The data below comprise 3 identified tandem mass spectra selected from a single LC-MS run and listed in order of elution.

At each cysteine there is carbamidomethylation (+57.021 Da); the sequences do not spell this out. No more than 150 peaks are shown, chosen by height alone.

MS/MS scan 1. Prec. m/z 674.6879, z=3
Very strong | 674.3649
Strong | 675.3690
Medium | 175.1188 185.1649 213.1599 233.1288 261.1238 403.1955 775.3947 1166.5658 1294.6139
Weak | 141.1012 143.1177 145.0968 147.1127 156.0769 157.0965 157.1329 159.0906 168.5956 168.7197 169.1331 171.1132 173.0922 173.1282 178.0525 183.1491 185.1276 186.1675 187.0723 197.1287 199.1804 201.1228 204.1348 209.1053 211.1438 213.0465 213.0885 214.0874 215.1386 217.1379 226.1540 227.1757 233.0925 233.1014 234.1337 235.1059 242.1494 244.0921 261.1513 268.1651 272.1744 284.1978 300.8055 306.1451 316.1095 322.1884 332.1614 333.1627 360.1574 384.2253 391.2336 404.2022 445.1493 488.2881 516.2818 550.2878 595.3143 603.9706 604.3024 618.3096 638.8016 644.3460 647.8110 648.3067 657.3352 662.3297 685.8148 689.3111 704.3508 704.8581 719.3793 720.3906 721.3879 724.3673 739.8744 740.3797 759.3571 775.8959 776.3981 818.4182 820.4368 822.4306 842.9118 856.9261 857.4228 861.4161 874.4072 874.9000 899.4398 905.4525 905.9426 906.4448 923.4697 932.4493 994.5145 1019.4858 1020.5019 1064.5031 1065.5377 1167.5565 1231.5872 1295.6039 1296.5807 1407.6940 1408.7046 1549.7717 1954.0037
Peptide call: VIPYAAIQFSAHEEYKR
Certainty: 99%
Elemental formula: C94H140N24O26
Calculated mass: 2021.0371 Da
Bonds covered: 13 of 16
Neutral mass: 2021.042 Da
Identified fragments: 175.1188 = y1; 595.3143 = y4; 724.3673 = y5; 861.4161 = y6; 932.4493 = y7; 1019.4858 = y8; 1166.5658 = y9; 1294.6139 = y10; 647.8110 = y10^2+; 1407.6940 = y11; 704.3508 = y11^2+; 739.8744 = y12^2+; 1549.7717 = y13; 775.3947 = y13^2+; 856.9261 = y14^2+; 905.4525 = y15^2+; 603.9706 = y15^3+; 213.1599 = b2; 638.8016 = y10-H2O^2+; 185.1649 = a2; 306.1451 = int(YAA); 332.1614 = int(PYA); 384.2253 = int(AAIQ); 403.1955 = int(PYAA); 516.2818 = int(PYAAI); 186.1675 = a2 isotope; 333.1627 = int(PYA) isotope; 404.2022 = int(PYAA) isotope; 604.3024 = y15^3+ isotope; 648.3067 = y10^2+ isotope; 704.8581 = y11^2+ isotope; 740.3797 = y12^2+ isotope; 775.8959 = y13^2+ isotope; 776.3981 = y13^2+ 2nd isotope; 857.4228 = y14^2+ isotope; 1408.7046 = y11 isotope

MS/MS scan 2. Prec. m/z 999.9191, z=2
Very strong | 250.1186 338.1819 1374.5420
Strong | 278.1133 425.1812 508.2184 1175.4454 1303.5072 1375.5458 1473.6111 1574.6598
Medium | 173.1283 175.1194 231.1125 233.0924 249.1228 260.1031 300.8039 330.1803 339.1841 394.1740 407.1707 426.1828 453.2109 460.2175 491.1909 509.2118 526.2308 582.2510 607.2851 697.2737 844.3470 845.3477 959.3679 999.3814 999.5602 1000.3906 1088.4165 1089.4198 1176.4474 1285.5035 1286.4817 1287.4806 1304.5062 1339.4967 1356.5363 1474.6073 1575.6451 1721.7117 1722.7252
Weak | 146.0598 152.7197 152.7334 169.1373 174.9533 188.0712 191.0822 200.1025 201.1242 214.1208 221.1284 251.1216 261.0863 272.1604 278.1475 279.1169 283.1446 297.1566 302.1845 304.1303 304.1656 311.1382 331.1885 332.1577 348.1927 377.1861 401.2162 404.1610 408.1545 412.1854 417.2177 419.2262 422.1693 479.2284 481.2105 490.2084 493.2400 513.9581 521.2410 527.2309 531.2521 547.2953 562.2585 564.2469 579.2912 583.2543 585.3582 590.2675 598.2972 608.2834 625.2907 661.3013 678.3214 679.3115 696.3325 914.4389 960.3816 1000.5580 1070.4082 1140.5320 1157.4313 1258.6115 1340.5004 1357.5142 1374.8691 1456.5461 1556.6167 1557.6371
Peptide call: NYFTVAQSEDFDEDYR
Certainty: 99%
Elemental formula: C88H119N21O33
Calculated mass: 1997.8279 Da
Bonds covered: 14 of 15
Neutral mass: 1997.824 Da
Identified fragments: 175.1194 = y1; 338.1819 = y2; 453.2109 = y3; 582.2510 = y4; 697.2737 = y5; 844.3470 = y6; 959.3679 = y7; 1088.4165 = y8; 1175.4454 = y9; 1303.5072 = y10; 1374.5420 = y11; 1473.6111 = y12; 1574.6598 = y13; 1721.7117 = y14; 278.1133 = b2; 425.1812 = b3; 526.2308 = b4; 696.3325 = b6; 1070.4082 = y8-H2O; 1157.4313 = y9-H2O; 1285.5035 = y10-H2O; 1286.4817 = y10-NH3; 1356.5363 = y11-H2O; 1357.5142 = y11-NH3; 1557.6371 = y13-NH3; 260.1031 = b2-H2O; 261.0863 = b2-NH3; 407.1707 = b3-H2O; 408.1545 = b3-NH3; 508.2184 = b4-H2O; 607.2851 = b5-H2O; 678.3214 = b6-H2O; 679.3115 = b6-NH3; 250.1186 = a2; 173.1283 = int(TV-CO); 200.1025 = int(AQ); 201.1242 = int(TV); 221.1284 = int(FT-CO); 231.1125 = int(FT-H2O); 249.1228 = int(FT); 272.1604 = int(TVA); 283.1446 = int(YF-CO); 311.1382 = int(YF); 330.1803 = int(FTV-H2O); 348.1927 = int(FTV); 394.1740 = int(YFT-H2O); 412.1854 = int(YFT); 419.2262 = int(FTVA); 251.1216 = a2 isotope; 279.1169 = b2 isotope; 339.1841 = y2 isotope; 426.1828 = b3 isotope; 527.2309 = b4 isotope; 583.2543 = y4 isotope; 608.2834 = b5-H2O isotope; 845.3477 = y6 isotope; 1089.4198 = y8 isotope; 1176.4474 = y9 isotope; 1287.4806 = y10-NH3 isotope; 1304.5062 = y10 isotope; 1375.5458 = y11 isotope; 1474.6073 = y12 isotope; 1722.7252 = y14 isotope

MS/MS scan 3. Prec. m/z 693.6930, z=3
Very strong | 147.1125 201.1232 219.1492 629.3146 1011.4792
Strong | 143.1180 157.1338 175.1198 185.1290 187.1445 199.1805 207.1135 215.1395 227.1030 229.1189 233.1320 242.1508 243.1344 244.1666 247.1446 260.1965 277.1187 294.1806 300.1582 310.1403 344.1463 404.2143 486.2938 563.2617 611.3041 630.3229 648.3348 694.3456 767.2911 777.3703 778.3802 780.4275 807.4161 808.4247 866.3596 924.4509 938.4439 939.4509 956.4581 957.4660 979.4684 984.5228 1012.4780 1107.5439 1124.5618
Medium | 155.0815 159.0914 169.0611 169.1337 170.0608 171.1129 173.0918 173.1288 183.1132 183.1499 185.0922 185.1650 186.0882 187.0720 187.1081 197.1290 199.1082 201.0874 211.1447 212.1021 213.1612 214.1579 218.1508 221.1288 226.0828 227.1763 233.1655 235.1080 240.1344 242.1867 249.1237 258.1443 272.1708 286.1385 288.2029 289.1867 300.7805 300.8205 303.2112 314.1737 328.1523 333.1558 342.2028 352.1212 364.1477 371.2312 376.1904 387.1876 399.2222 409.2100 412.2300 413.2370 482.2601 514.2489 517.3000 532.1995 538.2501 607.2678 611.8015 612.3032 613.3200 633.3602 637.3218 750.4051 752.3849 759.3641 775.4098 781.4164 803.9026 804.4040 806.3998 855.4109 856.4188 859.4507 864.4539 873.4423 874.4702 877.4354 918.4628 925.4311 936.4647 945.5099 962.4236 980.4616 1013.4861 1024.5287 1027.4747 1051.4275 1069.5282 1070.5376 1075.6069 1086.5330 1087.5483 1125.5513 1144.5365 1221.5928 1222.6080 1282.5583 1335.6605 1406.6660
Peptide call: IAEVLFANPPSSTYEEALK
Certainty: 90%
Elemental formula: C95H147N21O31
Calculated mass: 2078.0572 Da
Bonds covered: 11 of 18
Neutral mass: 2078.057 Da
Identified fragments: 147.1125 = y1; 260.1965 = y2; 752.3849 = y6; 1027.4747 = y9; 514.2489 = y9^2+; 1124.5618 = y10; 1221.5928 = y11; 611.3041 = y11^2+; 1335.6605 = y12; 1406.6660 = y13; 777.3703 = y14^2+; 185.1290 = b2; 314.1737 = b3; 242.1867 = y2-H2O; 157.1338 = a2; 611.8015 = y11^2+ isotope; 612.3032 = y11^2+ 2nd isotope

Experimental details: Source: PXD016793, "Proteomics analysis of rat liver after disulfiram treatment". Sample organism: Rattus norvegicus. Sample conditions: strain: Sprague-Dawley; material: liver; treatment: disulfiram; dose: 100 mg/kg body weight; medium: standard diet; time: 12 weeks. Enzyme used for proteolysis: trypsin. Mass spectrometer: Q Exactive. Fragmentation method: HCD.